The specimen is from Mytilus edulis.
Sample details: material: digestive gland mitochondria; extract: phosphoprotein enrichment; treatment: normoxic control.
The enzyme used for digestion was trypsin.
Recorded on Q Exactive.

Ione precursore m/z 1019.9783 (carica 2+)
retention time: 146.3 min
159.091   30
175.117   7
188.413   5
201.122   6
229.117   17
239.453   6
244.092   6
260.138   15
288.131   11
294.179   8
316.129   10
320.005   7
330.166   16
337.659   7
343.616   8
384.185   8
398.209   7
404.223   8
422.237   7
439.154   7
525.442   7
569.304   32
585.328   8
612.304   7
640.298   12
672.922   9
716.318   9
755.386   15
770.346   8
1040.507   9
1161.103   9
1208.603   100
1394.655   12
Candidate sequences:
  IDTWEADPAGDIWFQFK	very strong, 99%
PTMs: none; Elemental formula: C97H131N21O28; Calculated mass: 2037.9472 Da; Error: -2.5 ppm; Bonds covered: 10 of 16; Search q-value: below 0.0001; Order not fixed by the main ion series: I1-D2, W4-E5, P8-A9, G10-I12, F16-K17
Labelled peaks:
m/z 159.09: Imm-W
m/z 201.12: a2
m/z 229.12: b2
m/z 244.09: internal-AGD
m/z 260.14: internal-TW-CO
m/z 288.13: internal-TW
m/z 294.18: y2
m/z 316.13: internal-WE
m/z 330.17: b3
m/z 422.24: y3
m/z 569.30: y4
m/z 716.32: b6
m/z 755.39: y5
m/z 1040.51: y8
m/z 1208.60: y10
m/z 1394.66: y12